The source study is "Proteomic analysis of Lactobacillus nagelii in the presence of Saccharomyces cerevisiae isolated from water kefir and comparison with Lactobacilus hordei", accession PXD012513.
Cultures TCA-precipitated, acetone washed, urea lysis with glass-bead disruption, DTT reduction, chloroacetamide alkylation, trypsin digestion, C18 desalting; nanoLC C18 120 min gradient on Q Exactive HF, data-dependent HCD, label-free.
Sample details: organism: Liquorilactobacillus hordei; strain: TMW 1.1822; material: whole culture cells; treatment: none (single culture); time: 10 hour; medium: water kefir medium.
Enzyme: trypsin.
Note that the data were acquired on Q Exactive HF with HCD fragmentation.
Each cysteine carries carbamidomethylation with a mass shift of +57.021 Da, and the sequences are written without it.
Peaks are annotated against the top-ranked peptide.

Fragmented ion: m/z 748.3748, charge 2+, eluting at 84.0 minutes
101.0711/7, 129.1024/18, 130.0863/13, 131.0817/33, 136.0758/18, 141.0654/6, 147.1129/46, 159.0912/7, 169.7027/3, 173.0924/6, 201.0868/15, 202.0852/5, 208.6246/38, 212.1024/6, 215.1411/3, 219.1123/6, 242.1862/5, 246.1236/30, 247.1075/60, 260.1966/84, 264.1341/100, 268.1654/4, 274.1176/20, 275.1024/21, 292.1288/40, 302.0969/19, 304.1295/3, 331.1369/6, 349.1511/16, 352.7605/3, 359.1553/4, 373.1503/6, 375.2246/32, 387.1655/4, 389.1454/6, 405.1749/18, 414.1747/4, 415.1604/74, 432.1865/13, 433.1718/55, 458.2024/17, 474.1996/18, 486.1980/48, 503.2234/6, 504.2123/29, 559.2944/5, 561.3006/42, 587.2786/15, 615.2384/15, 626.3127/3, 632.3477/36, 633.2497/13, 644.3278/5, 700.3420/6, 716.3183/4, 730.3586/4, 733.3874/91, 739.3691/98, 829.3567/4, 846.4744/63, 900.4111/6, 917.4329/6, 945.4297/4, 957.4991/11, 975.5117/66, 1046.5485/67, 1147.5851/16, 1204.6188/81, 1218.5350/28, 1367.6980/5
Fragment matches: a1 (101.07); y1-H2O (129.10); y1-NH3 (130.09); immonium Y (136.08); y1 (147.11); immonium W (159.09); TA internal (173.09); AE internal (201.09); y2-H2O (242.19); y2 (260.20); a2 (264.13); b2-H2O (274.12); b2-NH3 (275.10); b2 (292.13); b3-H2O (331.14); b3 (349.15); GTAE internal (359.16); AWD internal (373.15); y3 (375.22); b4-H2O (432.19); b4-NH3 (433.17); TAWD internal (474.20); b5-H2O (503.22); b5-NH3 (504.21); y4 (561.30); y5 (632.35); b6-NH3 (633.25); y6 (733.39); parent-H2O++ (739.37); y7 (846.47); b9-H2O (917.43); y8-H2O (957.50); y8 (975.51); y9 (1046.55); y10 (1147.59); y11 (1204.62); b11-H2O (1218.54); y12 (1367.70)
Peptide call: QYGTAEITAWDIK
How sure: 99%
Other possibilities: none close
Chemical formula: C68H102N16O22
Mass error: -0.3 ppm
Bonds covered: 12 of 12
Source protein: Lipoprotein (BSQ49_03685, A0A3S6QN38)
Residues: 266-278